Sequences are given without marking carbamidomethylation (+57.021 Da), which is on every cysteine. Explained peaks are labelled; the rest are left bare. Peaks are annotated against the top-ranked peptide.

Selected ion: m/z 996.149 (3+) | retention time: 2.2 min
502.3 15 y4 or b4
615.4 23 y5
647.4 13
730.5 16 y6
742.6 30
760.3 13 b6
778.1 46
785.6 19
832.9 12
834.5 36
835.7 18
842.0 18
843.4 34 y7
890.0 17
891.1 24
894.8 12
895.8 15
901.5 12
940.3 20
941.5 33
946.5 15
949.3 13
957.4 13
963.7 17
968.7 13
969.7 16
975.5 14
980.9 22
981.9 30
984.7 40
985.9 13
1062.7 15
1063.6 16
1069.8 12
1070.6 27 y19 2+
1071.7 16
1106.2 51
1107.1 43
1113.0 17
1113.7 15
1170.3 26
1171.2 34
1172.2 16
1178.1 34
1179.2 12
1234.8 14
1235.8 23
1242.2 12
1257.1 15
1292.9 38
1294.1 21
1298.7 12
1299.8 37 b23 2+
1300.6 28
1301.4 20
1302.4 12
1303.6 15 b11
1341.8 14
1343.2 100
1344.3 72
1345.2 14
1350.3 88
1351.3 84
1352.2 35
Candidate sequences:
  VWTDEESNQTIIAGM[+31.9898]GELHLDIIVDR (high)
Formula: C128H204N34O46S
Calculated monoisotopic mass: 2985.4390 Da
Bond coverage: 7 of 25
Precursor neutral mass: 2985.425 Da
Residues the ladder does not order: V1-E6, N8-I11, I12-H19, V24-R26

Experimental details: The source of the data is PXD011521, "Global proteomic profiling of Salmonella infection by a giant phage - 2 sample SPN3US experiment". Protein digestion was performed with trypsin. The instrument was LTQ Orbitrap Velos. Low-resolution MS/MS; allow 0.5 m/z on fragment masses.